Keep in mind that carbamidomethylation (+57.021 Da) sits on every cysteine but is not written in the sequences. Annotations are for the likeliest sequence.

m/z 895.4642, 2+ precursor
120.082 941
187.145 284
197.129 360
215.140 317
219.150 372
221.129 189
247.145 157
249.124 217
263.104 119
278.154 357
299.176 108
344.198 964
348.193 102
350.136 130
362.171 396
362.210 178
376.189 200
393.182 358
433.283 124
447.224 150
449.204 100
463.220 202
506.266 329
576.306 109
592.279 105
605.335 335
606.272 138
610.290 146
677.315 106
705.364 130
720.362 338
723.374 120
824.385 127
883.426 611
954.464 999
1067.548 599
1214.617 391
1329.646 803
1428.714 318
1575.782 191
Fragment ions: 278.154 = y2 +MK, 393.182 = y3 +D, 506.266 = y4 +L, 605.335 = y5 +V, 720.362 = y6 +D, 883.426 = y7 +Y, 954.464 = y8 +A, 1067.548 = y9 +L, 1214.617 = y10 +F, 1329.646 = y11 +D, 1428.714 = y12 +V, 1575.782 = y13 +F, 215.140 = b2 +IT, 362.210 = b3 +F, 576.306 = b5 +VD, 723.374 = b6 +F, 197.129 = b2-18, 344.198 = b3-18, 705.364 = b6-18, 187.145 = a2, 219.150 = int(FV-28), 221.129 = int(TF-28), 247.145 = int(FV), 249.124 = int(TF), 263.104 = int(DF), 348.193 = int(TFV), 350.136 = int(AYD), 362.171 = int(FVD), 376.189 = int(DFL), 447.224 = int(DFLA), 449.204 = int(AYDV), 463.220 = int(TFVD), 120.082 = imm(F)
Likeliest peptide: ITFVDFLAYDVLDMK
Match confidence: confident, 99%
Chemical formula: C85H128N16O24S
Calculated mass: 1788.9008 Da
Error: +7.3 ppm
Share of listed intensity explained: 93%
Cleavages seen: 12 of 14
Source protein: Glutathione S-transferase Mu 5 (GSTM5, P46439)
Location: 153-167
Taxon: Homo sapiens
Neutral mass: 1788.914 Da
Order taken from the database: I1-T2, M14-K15

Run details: Derived from Homo sapiens. Proteins were digested with trypsin. The fragments were produced by HCD.